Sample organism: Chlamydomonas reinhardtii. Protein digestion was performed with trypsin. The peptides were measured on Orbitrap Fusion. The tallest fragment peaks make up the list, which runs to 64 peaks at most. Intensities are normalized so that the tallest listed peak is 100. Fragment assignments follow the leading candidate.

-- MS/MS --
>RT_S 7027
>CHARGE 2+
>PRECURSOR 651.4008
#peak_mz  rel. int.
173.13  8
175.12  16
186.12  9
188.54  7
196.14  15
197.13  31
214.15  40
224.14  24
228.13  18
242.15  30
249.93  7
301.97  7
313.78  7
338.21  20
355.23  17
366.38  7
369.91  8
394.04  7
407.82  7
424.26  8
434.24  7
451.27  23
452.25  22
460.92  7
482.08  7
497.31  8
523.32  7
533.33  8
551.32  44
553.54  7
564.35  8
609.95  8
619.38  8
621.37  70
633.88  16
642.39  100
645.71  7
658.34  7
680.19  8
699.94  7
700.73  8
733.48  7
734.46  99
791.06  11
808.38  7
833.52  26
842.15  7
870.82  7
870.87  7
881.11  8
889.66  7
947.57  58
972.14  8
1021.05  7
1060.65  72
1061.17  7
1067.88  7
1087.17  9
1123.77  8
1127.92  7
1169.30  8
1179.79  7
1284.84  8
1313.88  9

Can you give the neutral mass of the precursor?
In daltons, 1300.787, from (m/z − 1.00728) × 2.

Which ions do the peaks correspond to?
- y1, 175.12
- a2, 214.15
- b2-18, 224.14
- internal-LN, 228.13
- b2, 242.15
- b3-17, 338.21
- b3, 355.23
- y3-17, 434.24
- y3, 451.27
- b4-17, 452.25
- b5-17, 551.32
- y4, 564.35
- y5, 621.37
- precursor-18(2+), 642.39
- y6, 734.46
- y7, 833.52
- y8, 947.57
- y9, 1060.65

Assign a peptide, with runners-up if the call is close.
{"QLLNVLGIIYR": 0.99}

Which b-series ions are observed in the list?
b2 and b3.

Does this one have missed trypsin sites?
None present.